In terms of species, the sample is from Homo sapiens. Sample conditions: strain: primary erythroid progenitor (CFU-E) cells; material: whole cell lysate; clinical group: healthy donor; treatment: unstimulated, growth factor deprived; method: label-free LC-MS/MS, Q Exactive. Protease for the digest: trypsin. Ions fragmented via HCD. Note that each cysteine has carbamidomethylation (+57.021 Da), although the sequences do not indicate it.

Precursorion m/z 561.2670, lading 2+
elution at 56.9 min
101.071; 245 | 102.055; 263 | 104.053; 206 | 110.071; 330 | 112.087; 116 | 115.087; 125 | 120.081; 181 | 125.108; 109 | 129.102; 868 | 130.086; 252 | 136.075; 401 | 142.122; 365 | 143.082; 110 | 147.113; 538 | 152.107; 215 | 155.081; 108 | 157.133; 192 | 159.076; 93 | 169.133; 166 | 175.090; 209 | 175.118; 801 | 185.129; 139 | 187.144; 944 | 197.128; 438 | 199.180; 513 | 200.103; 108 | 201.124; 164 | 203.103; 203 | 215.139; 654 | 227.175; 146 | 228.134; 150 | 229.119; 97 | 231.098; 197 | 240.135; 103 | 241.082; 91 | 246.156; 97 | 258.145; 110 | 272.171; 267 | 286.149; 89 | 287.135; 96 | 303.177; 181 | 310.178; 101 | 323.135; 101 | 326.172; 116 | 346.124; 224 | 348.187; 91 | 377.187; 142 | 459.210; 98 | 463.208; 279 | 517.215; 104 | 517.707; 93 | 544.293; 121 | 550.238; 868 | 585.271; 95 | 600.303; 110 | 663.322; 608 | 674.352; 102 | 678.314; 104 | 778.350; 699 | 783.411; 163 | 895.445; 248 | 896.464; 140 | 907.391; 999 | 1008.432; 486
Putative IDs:
- LTEDLSCQR, 0.99
Modified residues: only the fixed ones
Chemical formula: C44H76N14O18S
Monoisotopic mass: 1120.5183 Da
Precursor error: +1.0 ppm
Protein: Centromere protein F (CENPF, P49454)
Protein positions: 367-375
Protein's organism: Homo sapiens
Neutral mass: 1120.519 Da
Identified fragments:
101.071 → Q immonium
102.055 → E immonium
112.087 → R-NH3 immonium
175.118 → y1
187.144 → a2
197.128 → b2-H2O
201.124 → internal LS
203.103 → internal TE-CO
215.139 → b2
229.119 → internal DL
231.098 → internal TE
286.149 → y2-NH3
303.177 → y2
326.172 → b3-H2O
346.124 → internal TED
459.210 → b4
463.208 → y3
550.238 → y4
663.322 → y5
778.350 → y6
907.391 → y7
1008.432 → y8